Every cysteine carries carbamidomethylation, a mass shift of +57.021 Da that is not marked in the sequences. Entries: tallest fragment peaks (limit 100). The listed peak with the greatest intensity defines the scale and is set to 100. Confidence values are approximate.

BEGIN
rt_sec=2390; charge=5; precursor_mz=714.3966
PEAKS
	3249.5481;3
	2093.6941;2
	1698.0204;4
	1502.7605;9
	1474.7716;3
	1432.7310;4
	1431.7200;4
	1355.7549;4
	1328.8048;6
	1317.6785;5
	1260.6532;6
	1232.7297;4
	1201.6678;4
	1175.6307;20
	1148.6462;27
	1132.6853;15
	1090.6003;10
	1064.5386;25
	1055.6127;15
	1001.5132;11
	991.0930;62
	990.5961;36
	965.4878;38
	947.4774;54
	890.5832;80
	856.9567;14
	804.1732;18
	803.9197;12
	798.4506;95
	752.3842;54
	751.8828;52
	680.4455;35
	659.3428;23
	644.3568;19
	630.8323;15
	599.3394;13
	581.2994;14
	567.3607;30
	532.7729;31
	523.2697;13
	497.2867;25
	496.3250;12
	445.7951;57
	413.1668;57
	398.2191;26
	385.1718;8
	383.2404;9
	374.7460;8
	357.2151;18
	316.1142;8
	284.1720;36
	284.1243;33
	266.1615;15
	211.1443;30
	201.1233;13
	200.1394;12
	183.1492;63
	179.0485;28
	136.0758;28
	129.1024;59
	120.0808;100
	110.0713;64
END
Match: FLHVFFSSPLPGEEPIGRVEPVGNAPLLALVHK via the M+1 peak
Probability: 50%
Also possible: FLHVFFSSPLPGEEPIGR[Deamidated]VEPVGNAPLLALVHK, probability 25%; other, probability 25%
Deamidation and a 13C precursor both add about 1 Da.
Peak assignments under the best match: 110.0713 immonium H | 120.0808 immonium F | 129.1024 y1-18 | 183.1492 internal PL-28 | 211.1443 internal PL | 266.1615 y2-18 | 284.1243 internal PGE | 284.1720 y2 | 316.1142 internal GEE | 383.2404 y3 | 398.2191 b3 | 413.1668 internal PGEE | 445.7951 y8^2 | 496.3250 y4 | 497.2867 b4 | 567.3607 y5 | 644.3568 b5 | 680.4455 y6 | 890.5832 y8 | 947.4774 b8-18 | 965.4878 b8 | 990.5961 y19^2 | 991.0930 y19^2 isotope | 1132.6853 y11 | 1175.6307 b10 | 1328.8048 y13

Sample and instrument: The sample under study is from Homo sapiens. Enzyme used for proteolysis: trypsin. MS/MS fragmentation: HCD.